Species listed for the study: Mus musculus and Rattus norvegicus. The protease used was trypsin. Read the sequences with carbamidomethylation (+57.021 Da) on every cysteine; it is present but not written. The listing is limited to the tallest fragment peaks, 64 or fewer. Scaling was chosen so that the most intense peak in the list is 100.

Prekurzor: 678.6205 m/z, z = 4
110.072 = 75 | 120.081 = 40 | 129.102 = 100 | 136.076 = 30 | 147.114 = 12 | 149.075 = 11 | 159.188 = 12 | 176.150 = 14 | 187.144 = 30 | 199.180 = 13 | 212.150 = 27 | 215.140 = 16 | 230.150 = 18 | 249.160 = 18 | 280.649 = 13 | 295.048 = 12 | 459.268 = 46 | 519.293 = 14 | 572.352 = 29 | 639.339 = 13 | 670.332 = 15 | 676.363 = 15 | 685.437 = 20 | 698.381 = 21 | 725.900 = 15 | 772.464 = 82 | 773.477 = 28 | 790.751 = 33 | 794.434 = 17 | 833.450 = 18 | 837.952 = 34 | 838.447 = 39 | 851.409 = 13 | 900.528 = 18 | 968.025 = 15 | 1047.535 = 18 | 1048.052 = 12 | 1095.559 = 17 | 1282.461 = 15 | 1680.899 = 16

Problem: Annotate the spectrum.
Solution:
  110.072 imm. H
  120.081 imm. F
  187.144 a2
  215.140 b2
  230.150 internal TK
  459.268 y4
  519.293 b9 2+
  572.352 y5
  676.363 y12 2+
  685.437 y6
  698.381 y19 3+
  725.900 y13 2+
  772.464 y7
  794.434 y14 2+
  837.952 b15 2+
  838.447 b15 2+ isotope
  900.528 y8
  968.025 y17 2+

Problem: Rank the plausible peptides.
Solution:
1. ITKFESAFLSHVVSQHQSLLGNIR (prob. 99%)

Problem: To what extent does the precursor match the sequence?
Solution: The expected m/z is 678.6211, making the error -1.0 ppm.